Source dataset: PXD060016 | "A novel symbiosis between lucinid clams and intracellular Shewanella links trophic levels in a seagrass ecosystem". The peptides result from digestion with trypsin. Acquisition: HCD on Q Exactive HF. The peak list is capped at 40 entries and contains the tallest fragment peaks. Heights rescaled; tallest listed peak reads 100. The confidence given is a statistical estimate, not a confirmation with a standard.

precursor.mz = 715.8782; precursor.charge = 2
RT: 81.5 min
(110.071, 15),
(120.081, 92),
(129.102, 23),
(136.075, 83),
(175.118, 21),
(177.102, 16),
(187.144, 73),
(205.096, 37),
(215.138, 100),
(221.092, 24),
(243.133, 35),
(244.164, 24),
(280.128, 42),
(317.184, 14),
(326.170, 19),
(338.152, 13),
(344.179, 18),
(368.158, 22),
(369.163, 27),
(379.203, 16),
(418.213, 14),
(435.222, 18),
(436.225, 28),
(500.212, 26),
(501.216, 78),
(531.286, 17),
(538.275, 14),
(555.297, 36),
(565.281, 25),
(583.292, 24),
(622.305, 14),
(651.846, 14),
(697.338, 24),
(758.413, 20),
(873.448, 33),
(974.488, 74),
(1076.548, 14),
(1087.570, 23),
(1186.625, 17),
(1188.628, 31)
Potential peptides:
1) LETLTDNIDLAGR, 99%
Modifications: none
Theoretical neutral mass: 1429.7413 Da
Error: +0.4 ppm
Share of listed intensity explained: 31%
Fragment annotation:
  175.12 y1
  215.14 a2
  243.13 b2
  326.17 b3-H2O
  344.18 b3
  531.29 y5
  758.41 y7
  873.45 y8
  974.49 y9
  1087.57 y10
  1188.63 y11